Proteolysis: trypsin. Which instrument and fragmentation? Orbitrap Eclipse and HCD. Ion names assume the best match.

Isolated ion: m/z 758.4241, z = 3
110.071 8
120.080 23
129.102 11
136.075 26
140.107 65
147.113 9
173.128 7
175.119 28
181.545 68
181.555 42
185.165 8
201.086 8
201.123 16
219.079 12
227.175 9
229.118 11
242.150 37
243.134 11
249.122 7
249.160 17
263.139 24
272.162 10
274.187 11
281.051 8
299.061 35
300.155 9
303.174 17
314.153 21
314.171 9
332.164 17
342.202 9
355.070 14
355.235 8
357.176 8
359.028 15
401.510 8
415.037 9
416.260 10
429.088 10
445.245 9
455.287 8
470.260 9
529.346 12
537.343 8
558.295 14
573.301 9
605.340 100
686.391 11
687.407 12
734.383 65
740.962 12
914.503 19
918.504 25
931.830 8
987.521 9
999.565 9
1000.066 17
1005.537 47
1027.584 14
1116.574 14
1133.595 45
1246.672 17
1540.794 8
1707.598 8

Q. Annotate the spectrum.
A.
ion	m/z
y5	605.34
y6	734.38
y8	1005.54
y9	1133.60
int(LQ)	242.15
y1	175.12
Y immonium	136.08
y7	918.50
int(YV)	263.14
b3-H2O	314.15
b8	914.50
b3	332.16
y5^2	303.17
y10	1246.67
int(SL)	201.12
y9-NH3	1116.57
b9	1027.58
y9-H2O^2	558.30
b2	219.08
int(EI)	243.13
b6	686.39
int(VE)	229.12
y2	274.19
int(SK[+56.0262])	272.16
int(LVE)	342.20
int(QLVE)	470.26
int(K[+56.0262]E)	314.17
b5	573.30
y8-H2O	987.52
b4	445.25
int(LL)	227.18
int(LVEI)	455.29
int(LLQ)	355.24
int(SL-CO)	173.13

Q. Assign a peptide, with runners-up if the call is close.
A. {"MSLLQLVEILQSK[+56.0262]EPAYVR": "90%"}

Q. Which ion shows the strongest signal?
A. The signal at m/z 605.340 corresponds to y5, namely the last 5 residues (PAYVR), charge 1+.

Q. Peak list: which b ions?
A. b2, b3, b4, b5, b6, b8 and b9.

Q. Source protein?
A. Unconventional myosin-Ic (MYO1C, O00159, Homo sapiens), residues 606 to 624.

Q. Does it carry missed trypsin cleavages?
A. The peptide contains none.